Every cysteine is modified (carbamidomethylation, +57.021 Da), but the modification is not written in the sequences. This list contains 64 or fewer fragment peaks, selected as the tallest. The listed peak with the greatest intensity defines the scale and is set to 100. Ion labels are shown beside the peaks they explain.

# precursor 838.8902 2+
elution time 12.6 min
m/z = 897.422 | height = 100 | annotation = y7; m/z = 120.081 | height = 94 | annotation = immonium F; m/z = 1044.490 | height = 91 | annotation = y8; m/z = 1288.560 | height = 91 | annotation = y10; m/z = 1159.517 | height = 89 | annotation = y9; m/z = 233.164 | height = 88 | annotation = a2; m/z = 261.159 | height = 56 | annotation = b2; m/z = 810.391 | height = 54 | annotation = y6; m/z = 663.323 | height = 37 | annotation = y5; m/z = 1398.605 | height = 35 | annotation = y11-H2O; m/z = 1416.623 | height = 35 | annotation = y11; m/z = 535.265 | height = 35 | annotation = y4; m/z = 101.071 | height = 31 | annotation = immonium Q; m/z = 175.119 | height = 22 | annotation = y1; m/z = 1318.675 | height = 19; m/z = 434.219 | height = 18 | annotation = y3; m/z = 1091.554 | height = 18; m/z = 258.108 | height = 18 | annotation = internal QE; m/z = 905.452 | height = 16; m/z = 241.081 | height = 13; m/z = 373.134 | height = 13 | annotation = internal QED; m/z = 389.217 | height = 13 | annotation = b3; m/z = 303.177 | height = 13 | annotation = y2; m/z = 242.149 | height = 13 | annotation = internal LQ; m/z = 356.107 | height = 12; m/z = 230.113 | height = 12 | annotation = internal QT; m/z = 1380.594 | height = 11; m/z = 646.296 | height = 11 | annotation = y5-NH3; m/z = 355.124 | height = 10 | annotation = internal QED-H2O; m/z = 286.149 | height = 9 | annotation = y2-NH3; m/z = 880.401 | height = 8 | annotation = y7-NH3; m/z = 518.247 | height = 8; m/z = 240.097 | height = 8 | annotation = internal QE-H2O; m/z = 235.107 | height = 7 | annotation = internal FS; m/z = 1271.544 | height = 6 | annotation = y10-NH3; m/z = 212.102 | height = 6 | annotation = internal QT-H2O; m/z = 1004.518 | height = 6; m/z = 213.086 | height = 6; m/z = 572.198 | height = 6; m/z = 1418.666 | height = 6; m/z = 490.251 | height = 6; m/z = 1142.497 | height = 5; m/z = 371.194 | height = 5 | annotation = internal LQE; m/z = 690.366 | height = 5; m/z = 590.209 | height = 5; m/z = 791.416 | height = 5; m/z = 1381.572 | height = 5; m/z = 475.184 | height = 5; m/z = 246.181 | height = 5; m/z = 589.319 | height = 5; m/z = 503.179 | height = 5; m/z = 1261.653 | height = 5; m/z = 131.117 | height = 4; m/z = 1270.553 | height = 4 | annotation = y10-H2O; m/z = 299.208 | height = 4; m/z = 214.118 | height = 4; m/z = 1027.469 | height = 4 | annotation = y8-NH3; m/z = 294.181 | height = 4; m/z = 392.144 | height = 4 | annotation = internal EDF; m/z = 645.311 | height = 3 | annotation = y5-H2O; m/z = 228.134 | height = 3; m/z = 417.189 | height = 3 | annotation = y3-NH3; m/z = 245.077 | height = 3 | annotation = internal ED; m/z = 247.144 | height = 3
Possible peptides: {"FLQEDFSFQTMQR": 0.99}
Modified residues: none | Calculated mass: 1675.7664 Da | Precursor mass error: -0.4 ppm | Explained intensity: 84% | Cleavages seen: 11 of 12 | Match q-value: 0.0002

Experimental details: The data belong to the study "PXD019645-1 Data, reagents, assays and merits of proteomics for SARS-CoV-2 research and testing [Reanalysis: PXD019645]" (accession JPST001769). Proteins were cut into peptides with trypsin. Instrument = Orbitrap Fusion Lumos.